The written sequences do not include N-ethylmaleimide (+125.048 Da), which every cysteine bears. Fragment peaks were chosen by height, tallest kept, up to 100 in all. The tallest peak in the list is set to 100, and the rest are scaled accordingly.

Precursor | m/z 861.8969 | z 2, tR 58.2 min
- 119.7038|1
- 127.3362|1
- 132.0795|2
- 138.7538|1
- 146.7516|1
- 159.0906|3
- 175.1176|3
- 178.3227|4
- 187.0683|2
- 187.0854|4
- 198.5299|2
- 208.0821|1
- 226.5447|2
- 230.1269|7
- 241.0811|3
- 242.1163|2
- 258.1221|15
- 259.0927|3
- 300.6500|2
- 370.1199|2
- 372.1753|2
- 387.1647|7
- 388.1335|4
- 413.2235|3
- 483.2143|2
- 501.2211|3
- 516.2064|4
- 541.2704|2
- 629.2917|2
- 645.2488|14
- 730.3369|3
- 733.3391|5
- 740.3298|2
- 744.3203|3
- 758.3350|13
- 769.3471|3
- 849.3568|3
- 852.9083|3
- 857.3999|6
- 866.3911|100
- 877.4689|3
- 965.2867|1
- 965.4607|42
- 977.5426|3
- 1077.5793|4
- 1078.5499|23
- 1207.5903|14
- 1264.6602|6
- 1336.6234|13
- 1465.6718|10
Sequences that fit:
#1 AWEEEIVPCQHTR (almost certain, 99%)
Calculated monoisotopic mass: 1721.7832 Da
Error: -2.3 ppm
Explained intensity: 84%
Bond coverage: 9 of 12
Residues whose order the peaks leave open: A1-W2, C9-Q10, H11-T12
Assignments: [(159.0906, "W immonium"), (175.1176, "y1"), (230.1269, "a2"), (241.0811, "internal EE-H2O"), (258.1221, "b2"), (259.0927, "internal EE"), (372.1753, "internal EEI"), (387.1647, "b3"), (388.1335, "internal EEE"), (413.2235, "y3"), (501.2211, "internal EEEI"), (516.2064, "b4"), (645.2488, "b5"), (730.3369, "a6"), (733.3391, "y11^2"), (740.3298, "b6-H2O"), (758.3350, "b6"), (769.3471, "y5"), (849.3568, "y6-NH3"), (857.3999, "b7"), (866.3911, "y6"), (965.4607, "y7"), (1078.5499, "y8"), (1207.5903, "y9"), (1336.6234, "y10"), (1465.6718, "y11")]

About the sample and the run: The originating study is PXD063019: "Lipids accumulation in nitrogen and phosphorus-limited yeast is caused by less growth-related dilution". Species listed for the study: Yarrowia lipolytica and Rhodotorula toruloides. The sample: strain: IFO0880; material: cells; method: label-free data-dependent acquisition, Orbitrap Fusion Lumos. The proteins had been digested by trypsin. The fragments were produced by HCD.